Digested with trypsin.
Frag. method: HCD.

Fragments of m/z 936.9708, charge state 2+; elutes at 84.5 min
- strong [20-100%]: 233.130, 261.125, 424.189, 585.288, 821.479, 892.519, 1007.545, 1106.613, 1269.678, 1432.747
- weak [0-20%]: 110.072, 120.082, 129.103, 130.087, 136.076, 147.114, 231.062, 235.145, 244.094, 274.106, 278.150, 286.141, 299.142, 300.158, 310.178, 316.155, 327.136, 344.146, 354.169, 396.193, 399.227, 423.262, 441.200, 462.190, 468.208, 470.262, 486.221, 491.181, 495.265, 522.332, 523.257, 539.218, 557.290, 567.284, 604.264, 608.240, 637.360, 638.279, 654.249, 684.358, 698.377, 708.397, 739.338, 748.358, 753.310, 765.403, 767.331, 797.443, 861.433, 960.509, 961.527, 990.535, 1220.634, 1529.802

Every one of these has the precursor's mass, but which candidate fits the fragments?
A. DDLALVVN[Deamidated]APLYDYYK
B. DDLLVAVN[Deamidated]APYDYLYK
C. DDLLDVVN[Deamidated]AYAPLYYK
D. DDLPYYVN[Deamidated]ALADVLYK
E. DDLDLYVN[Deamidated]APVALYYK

Best fit: D
b and y ions matched in the spectrum: 6 for A, 7 for B, 6 for C, 19 for D and 6 for E.

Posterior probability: 99%
Marked peaks: y1 = 147.114, y2 = 310.178, y3 = 423.262, y4 = 522.332, y5 = 637.360, y6 = 708.397, y7 = 821.479, y8 = 892.519, y9 = 1007.545, y10 = 1106.613, y11 = 1269.678, y12 = 1432.747, y13 = 1529.802, y13^2 = 765.403, b2 = 231.062, b3 = 344.146, b4 = 441.200, b5 = 604.264, b6 = 767.331, y1-18 = 129.103, y1-17 = 130.087, y9-18^2 = 495.265, a3 = 316.155, a6 = 739.338, internal-PY-28 = 233.130, internal-PY = 261.125, internal-VN[Deamidated]A = 286.141, internal-YY-28 = 299.142, internal-N[Deamidated]AL = 300.158, internal-YY = 327.136, internal-VN[Deamidated]AL = 399.227, internal-PYY = 424.189, internal-PYYV = 523.257, imm Y = 136.076